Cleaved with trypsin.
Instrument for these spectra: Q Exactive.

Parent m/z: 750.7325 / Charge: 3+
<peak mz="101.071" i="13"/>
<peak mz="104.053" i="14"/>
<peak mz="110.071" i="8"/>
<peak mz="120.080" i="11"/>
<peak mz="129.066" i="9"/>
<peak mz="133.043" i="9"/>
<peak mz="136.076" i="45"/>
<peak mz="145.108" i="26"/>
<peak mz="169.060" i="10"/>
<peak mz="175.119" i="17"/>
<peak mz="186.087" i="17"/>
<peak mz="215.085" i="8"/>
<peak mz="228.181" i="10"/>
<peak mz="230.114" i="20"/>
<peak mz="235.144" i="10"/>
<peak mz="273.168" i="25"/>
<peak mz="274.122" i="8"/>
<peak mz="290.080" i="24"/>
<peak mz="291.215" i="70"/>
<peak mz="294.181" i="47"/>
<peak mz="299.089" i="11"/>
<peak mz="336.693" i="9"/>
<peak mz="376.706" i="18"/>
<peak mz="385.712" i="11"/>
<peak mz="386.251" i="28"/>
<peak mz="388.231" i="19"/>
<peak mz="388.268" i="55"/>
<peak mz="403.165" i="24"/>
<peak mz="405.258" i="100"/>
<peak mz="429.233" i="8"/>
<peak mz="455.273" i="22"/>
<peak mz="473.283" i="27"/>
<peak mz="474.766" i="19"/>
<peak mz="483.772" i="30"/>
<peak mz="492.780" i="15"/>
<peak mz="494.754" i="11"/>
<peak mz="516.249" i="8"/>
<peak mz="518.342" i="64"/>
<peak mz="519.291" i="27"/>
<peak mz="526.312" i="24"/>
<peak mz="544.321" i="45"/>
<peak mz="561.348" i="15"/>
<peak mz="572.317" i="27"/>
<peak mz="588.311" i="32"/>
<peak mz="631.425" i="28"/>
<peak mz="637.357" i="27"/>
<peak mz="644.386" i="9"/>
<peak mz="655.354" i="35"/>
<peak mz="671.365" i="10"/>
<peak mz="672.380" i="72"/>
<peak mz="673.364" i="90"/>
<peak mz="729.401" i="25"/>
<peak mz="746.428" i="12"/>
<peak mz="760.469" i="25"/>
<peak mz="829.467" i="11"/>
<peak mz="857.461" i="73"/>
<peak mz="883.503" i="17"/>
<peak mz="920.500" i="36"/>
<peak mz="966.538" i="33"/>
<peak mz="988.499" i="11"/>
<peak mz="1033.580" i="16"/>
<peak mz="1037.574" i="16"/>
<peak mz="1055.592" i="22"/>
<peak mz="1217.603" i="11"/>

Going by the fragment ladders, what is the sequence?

Precursor m/z = 750.7325, charge = 3+, neutral mass = 2249.176 Da.

The y ladder begins at 19.018 (water plus a proton) and is read from the C-terminus:
y1 291.215: +272.197 = K(+144.10)
y2 405.258: +114.043 = N
y3 518.342: +113.084 = L/I
y4 631.425: +113.083 = L/I
y5 760.469: +129.044 = E
y6 920.500: +160.031 = C(+57.02)
y7 1033.580: +113.080 = L/I
Spacing between the final y ion and MH+: 1216.60 = a stretch of undetermined residues

b ions: N-terminus first, starting mass one proton (1.007):
b1 273.168: +272.161 = Q with the terminal +144.10
b2 386.251: +113.083 = L/I
b3 473.283: +87.032 = S
b4 544.321: +71.038 = A
b5 672.380: +128.059 = Q
b6 729.401: +57.021 = G
b7 857.461: +128.060 = Q
b8 988.499: +131.038 = M
b10 1217.603: +229.104 = a mass that would fit Q + T

The steps fix (+144.10)-QLSAQGQM(229.104 Da)LC(+57.02)ELLNK(+144.10), where a mass stands for residues that they leave open. Each L may be isoleucine.

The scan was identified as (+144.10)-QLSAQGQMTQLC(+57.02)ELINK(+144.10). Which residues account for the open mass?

The gap of 229.104 is TQ, calculated 229.106.
Whole peptide: calculated 2249.175 Da, measured 2249.176.

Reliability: 99%
Annotated peaks:
291.215 y1
405.258 y2
518.342 y3
631.425 y4
760.469 y5
920.500 y6
1033.580 y7
273.168 b1
386.251 b2
473.283 b3
544.321 b4
672.380 b5
729.401 b6
857.461 b7
988.499 b8
1217.603 b10
388.231 y2-17
572.317 y8-18^2
455.273 b3-18
526.312 b4-18
655.354 b5-17
644.386 a5
829.467 a7
186.087 internal QG
230.114 internal TQ
274.122 internal LC(+57.02)
290.080 internal C(+57.02)E
403.165 internal LC(+57.02)E
516.249 internal LC(+57.02)EL
101.071 imm(Q)
104.053 imm(M)
133.043 imm(C(cam))
145.108 whole tag